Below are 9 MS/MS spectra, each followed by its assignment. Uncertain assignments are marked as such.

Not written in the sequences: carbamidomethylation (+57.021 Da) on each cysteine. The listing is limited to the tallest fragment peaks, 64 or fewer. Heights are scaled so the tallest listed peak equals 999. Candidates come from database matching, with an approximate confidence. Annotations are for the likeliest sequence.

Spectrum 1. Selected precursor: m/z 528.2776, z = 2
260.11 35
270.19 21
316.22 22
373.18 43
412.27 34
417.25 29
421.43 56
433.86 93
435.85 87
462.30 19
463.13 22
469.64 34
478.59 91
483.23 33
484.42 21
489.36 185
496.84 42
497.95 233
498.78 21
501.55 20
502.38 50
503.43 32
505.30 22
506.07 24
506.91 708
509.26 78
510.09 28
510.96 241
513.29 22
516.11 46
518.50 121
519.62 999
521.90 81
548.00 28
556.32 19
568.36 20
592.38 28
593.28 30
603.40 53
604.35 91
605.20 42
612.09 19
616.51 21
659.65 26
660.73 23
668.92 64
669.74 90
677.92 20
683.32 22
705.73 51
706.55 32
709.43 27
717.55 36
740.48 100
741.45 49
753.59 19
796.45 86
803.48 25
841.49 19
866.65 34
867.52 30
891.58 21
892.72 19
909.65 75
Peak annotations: -
ID: not identified

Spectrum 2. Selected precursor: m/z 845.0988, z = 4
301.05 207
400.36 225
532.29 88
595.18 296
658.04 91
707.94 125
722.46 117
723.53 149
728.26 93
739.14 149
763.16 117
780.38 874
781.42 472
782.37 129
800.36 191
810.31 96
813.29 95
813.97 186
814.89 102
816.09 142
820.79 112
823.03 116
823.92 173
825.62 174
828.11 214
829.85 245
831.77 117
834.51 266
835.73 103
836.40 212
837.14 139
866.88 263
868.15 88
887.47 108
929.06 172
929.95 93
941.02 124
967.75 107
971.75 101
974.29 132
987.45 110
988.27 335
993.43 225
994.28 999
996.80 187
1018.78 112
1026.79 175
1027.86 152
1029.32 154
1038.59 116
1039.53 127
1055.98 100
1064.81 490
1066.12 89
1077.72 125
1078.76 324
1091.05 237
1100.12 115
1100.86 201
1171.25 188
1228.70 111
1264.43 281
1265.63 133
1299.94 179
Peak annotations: -
ID: unknown

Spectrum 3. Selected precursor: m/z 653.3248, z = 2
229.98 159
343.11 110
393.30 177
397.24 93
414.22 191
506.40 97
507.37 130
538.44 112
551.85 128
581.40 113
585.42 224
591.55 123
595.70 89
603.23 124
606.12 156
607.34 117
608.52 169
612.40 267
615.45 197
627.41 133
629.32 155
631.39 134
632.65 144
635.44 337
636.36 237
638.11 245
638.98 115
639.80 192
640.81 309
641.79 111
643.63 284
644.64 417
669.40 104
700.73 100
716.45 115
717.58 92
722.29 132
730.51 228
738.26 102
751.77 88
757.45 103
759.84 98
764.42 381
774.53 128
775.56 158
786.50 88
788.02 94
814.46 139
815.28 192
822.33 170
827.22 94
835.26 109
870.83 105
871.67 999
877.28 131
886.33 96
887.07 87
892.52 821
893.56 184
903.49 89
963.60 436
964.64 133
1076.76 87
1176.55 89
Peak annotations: -
ID: no peptide assigned

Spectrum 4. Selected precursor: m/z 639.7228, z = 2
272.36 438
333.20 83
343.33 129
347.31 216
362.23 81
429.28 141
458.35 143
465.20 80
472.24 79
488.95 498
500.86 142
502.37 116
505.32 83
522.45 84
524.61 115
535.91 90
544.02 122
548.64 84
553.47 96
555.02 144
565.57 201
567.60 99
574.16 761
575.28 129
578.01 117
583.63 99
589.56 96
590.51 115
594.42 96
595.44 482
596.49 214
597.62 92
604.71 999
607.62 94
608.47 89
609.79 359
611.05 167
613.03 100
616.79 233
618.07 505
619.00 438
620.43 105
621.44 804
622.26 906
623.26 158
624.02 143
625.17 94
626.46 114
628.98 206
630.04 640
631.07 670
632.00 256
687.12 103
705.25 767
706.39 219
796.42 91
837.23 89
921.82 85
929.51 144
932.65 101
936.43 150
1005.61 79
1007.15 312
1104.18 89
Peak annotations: -
ID: unidentified

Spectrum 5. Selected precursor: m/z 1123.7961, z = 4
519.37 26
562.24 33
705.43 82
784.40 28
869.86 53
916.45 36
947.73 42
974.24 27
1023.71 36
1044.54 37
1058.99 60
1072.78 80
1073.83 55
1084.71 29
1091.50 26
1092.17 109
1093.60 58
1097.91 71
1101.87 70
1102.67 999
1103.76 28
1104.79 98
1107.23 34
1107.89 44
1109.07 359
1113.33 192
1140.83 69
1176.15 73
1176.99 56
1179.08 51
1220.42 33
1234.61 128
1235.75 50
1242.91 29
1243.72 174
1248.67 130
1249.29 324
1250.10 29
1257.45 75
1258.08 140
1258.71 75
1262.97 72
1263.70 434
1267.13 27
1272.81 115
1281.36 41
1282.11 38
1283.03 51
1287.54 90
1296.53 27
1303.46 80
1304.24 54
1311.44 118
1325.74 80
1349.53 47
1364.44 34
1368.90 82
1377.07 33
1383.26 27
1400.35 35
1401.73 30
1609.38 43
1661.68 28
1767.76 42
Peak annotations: -
ID: unassigned

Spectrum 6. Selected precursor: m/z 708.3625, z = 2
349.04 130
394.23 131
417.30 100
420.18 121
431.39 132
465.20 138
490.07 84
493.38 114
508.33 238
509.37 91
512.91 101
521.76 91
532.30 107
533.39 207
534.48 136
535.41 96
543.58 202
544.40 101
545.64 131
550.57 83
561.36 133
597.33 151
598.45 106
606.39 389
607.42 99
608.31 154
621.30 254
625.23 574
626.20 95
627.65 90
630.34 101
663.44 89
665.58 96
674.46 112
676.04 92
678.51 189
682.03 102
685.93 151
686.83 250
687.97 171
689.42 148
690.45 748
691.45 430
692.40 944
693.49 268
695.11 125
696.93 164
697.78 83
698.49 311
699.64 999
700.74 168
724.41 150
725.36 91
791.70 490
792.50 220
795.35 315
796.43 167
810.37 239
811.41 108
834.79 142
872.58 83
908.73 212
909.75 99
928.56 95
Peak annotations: -
ID: no reliable match

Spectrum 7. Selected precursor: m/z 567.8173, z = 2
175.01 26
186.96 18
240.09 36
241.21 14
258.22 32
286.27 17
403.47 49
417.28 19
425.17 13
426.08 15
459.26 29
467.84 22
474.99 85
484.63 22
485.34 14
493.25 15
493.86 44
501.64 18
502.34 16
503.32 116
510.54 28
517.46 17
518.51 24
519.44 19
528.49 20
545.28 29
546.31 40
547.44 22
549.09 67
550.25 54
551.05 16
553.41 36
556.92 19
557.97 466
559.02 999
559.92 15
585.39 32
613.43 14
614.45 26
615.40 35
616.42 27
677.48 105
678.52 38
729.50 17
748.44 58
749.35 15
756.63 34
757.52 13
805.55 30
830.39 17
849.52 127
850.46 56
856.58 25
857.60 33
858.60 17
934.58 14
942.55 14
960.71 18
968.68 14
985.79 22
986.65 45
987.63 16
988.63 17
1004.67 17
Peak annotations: -
ID: unassigned

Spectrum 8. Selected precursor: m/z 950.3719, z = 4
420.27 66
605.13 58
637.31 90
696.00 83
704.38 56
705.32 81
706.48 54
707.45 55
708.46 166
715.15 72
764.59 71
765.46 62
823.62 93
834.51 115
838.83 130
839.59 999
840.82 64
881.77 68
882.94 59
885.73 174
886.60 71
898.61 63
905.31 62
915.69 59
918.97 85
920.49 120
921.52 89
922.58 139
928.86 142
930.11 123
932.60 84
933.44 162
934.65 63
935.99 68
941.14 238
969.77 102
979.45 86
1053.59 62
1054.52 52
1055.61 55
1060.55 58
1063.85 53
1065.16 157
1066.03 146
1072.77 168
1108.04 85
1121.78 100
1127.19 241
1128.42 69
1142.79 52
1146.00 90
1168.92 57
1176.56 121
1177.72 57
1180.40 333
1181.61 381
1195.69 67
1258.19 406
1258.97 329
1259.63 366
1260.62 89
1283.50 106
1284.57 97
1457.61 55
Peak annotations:
637.31  y5
708.46  y6 +A
823.62  y7 +D
920.49  y8 +P
1181.61  y10 +TC
715.15  y18+++
1258.19  y22++
1127.19  y29+++
420.27  b3 +CVC
605.13  b5 +GQ
1053.59  b8 +CQC
1283.50  b10 +TE
1180.40  b20++ or y30+++
1054.52  b8 isotope
1284.57  b10 isotope
ID: CVCGQCQCTEPGAFGETCEKCPTCPDACSSKR with an M+1 precursor - 0.98
PTMs: only the fixed ones
Bond coverage: 10 of 31

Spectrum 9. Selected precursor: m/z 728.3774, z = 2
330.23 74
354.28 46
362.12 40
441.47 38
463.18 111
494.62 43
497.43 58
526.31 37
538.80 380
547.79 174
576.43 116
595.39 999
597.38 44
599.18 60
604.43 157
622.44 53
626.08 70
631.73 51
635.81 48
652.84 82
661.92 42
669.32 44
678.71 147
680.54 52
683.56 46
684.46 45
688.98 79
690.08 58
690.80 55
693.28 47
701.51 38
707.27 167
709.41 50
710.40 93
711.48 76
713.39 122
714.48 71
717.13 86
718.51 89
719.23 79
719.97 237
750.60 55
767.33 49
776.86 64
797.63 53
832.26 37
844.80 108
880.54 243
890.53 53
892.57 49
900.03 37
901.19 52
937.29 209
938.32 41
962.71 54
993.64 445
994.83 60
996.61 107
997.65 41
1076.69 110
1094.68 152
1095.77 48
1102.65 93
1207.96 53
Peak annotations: -
ID: unknown

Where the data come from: In terms of species, the sample is from Mus musculus. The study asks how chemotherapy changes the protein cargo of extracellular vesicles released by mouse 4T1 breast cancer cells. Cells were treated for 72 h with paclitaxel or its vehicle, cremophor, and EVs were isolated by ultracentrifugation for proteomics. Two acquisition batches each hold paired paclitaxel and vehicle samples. EVs isolated from conditioned EV-depleted medium by sequential ultracentrifugation; 17 µg protein digested in solution, StageTip desalted; nano-RP LC (Ultimate 3000) coupled to LTQ Orbitrap Elite, LC-MS/MS. For these measurements the instrument was LTQ Orbitrap Elite. Fragment tolerance: 0.5 m/z.